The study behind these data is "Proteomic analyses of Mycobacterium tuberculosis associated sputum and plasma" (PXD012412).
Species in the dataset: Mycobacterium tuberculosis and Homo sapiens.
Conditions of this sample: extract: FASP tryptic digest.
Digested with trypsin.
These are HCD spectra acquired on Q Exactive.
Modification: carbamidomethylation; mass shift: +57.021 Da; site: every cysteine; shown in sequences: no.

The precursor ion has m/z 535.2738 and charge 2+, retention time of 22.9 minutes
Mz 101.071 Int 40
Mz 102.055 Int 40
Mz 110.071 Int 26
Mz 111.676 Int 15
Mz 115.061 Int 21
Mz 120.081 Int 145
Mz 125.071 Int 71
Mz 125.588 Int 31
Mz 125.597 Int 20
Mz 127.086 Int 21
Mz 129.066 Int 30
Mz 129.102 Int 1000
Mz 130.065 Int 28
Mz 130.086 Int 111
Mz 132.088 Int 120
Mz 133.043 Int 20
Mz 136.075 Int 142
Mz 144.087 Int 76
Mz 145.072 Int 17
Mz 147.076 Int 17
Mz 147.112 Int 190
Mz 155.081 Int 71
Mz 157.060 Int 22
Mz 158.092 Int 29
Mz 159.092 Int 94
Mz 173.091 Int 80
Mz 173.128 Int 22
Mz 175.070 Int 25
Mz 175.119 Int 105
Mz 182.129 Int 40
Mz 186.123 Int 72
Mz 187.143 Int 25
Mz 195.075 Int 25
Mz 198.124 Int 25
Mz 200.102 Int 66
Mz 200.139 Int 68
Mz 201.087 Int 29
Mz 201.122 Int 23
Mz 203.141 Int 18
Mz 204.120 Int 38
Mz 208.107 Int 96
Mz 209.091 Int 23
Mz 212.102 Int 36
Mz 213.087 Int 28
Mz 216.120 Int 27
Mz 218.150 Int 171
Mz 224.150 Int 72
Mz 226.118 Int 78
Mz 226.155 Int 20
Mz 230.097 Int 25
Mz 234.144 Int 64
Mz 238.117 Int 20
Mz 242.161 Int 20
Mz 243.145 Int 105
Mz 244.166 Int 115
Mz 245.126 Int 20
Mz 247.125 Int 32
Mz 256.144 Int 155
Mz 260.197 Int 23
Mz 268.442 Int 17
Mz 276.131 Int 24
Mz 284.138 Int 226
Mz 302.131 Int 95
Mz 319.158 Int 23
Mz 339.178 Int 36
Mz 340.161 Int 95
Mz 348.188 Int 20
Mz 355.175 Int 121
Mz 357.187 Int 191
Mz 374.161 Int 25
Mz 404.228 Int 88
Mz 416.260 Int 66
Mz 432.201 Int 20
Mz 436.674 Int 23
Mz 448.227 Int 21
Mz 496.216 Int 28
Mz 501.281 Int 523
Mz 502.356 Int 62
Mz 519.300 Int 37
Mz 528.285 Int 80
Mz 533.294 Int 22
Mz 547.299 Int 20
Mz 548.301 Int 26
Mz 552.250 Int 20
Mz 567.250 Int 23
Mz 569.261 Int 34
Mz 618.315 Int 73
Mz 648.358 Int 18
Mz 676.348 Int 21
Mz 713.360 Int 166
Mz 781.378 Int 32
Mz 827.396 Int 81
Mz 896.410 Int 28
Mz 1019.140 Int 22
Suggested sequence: GGKNPDPWAK
Match probability: 0.99
Mods: none; Molecular formula: C48H72N14O14; Theoretical neutral mass: 1068.5352 Da; Cleavages seen: 6 of 9; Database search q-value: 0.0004; Source protein: Serotransferrin (TF, P02787); Species: Homo sapiens; Precursor neutral mass: 1068.533 Da
Fragment ions:
y1-H2O 129.102
y1-NH3 130.086
y1 147.112
W immonium 159.092
y2-H2O 200.139
y2-NH3 201.122
y2 218.150
b3-NH3 226.118
b3 243.145
b6-H2O(2+) 276.131
b4-H2O 339.178
b4-NH3 340.161
internal PWA 355.175
b4 357.187
y3 404.228
internal PDPW 496.216
y4 501.281
internal PDPWA 567.250
b6 569.261
y6 713.360
y7 827.396